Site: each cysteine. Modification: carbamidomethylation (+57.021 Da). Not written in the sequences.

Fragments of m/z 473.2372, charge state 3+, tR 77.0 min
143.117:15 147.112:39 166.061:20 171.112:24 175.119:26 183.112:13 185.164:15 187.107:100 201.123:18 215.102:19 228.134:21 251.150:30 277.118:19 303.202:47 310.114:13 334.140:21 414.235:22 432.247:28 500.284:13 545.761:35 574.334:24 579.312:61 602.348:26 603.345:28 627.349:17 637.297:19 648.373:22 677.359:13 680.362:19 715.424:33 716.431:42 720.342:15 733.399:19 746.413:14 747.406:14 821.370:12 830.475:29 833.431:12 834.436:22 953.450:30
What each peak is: 147.11: y1; 303.20: y3; 432.25: y4; 579.31: y5; 680.36: y6; 953.45: y9; 545.76: y10^2; 215.10: b2; 637.30: b6; 414.24: y4-18; 821.37: b8-18; 187.11: a2; 251.15: IH internal; 277.12: FE internal; 310.11: HGD internal; 334.14: FEG internal
Leading candidate: DVIHGDTTFEGVK, 99%
Molecular formula: C62H96N16O22
Calculated mass: 1416.6885 Da
Mass error: +0.9 ppm
Neutral mass: 1416.690 Da

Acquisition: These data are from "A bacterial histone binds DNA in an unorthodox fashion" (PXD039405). Cleaved with trypsin. Fragmentation | HCD.